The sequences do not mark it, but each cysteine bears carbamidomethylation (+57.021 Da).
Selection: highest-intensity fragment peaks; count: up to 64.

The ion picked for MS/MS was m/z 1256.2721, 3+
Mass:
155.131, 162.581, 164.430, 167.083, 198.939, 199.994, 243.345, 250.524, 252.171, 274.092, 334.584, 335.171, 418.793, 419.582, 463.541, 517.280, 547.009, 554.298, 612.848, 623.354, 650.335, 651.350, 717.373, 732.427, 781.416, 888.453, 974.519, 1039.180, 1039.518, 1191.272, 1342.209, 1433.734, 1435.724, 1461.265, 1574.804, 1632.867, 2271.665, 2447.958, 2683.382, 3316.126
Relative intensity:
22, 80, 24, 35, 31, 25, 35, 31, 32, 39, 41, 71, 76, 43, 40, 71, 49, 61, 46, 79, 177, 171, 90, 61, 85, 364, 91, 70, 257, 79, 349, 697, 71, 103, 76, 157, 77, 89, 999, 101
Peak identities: y13 at 1433.734; y13²⁺ at 717.373; y14²⁺ +K at 781.416; y15 +A at 1632.867; y18²⁺ +SLD at 974.519; y25 at 2683.382; y25²⁺ at 1342.209; y8-NH3 at 888.453; b5-H3PO4 at 554.298; b6-H3PO4 at 651.350
Top candidate: (pyro)-QFLIS(ph)PPAS(ph)PPVGWAQSLDAKPGINFDLLCAVSK
Est. probability: 60%
Not ruled out: anything else (confidence 40%)
Neutral mass: 3765.794 Da

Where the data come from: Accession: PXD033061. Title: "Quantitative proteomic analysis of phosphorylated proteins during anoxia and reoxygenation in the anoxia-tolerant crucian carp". The sample material stems from Carassius carassius. Sample details: material: brain; extract: phosphopeptides (TiO2 enrichment). The protease used was trypsin. The instrument used was Q Exactive.